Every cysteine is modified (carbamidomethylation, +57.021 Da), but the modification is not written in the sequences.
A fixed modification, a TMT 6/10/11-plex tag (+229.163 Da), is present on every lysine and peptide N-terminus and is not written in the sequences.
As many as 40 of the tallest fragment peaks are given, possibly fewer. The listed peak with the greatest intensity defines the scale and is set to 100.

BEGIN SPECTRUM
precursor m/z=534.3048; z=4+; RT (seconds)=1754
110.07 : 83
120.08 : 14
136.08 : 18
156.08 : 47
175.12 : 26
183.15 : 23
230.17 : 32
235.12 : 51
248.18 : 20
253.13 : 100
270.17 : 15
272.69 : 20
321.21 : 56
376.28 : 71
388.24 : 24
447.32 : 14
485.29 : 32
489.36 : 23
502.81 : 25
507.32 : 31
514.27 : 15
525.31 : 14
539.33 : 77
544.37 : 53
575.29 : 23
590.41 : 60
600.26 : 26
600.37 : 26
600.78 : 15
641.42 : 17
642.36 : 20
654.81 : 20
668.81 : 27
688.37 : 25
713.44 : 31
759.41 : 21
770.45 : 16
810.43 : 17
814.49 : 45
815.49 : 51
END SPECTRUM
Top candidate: SPAPNNPTLSPSTPPAK
Confidence in the match: 90%
Lower-ranked matches: n/a
Monoisotopic mass: 2133.1836 Da
Matched intensity: 24%
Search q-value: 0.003
Source protein: Myb-binding protein 1A (Mybbp1a, O35821)
Organism: Rattus norvegicus
Assigned peaks:
230.17  intact tag
272.69  y3^2+
321.21  y4^2+
376.28  y1
447.32  y2
485.29  b3
544.37  y3
641.42  y4
810.43  b6

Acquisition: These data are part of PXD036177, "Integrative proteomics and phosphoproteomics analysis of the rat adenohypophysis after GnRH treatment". organism=Rattus norvegicus. Sample conditions: material: adenohypophysis; multiplexed conditions: negative control and GnRH (gonadorelin) treated. Proteins were subjected to digestion with trypsin. Spectra from Q Exactive HF, fragmentation method HCD.